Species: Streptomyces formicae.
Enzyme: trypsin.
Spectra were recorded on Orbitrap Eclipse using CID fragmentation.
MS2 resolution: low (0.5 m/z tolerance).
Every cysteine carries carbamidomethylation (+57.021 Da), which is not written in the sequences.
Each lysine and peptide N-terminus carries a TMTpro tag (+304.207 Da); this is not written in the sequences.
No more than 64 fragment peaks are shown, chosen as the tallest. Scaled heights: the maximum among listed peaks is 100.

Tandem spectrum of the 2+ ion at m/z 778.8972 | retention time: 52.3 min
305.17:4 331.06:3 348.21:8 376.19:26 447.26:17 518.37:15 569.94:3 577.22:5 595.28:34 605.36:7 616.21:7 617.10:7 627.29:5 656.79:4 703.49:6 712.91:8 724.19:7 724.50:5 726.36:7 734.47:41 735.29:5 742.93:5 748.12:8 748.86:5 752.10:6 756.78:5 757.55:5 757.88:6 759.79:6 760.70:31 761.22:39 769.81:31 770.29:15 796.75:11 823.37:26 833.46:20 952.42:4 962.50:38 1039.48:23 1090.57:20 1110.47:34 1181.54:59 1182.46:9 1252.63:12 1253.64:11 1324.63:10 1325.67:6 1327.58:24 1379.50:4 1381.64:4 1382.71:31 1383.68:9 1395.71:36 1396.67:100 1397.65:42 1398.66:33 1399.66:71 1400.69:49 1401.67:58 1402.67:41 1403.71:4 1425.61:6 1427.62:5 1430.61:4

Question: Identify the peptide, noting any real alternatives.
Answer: AAASEVEQYER
Confidence in the match: high, 99%
Next best: nothing close

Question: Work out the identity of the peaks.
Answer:
348.21	a1
376.19	b1
447.26	b2
518.37	b3
577.22	y4-H2O
595.28	y4
605.36	b4
724.19	y5
734.47	b5
735.29	b5 13C
769.81	prec-H2O++
823.37	y6
833.46	b6
952.42	y7
962.50	b7
1039.48	y8
1090.57	b8
1110.47	y9
1181.54	y10
1182.46	y10 13C
1253.64	b9
1382.71	b10
1383.68	b10 13C

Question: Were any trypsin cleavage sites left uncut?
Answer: The peptide contains none.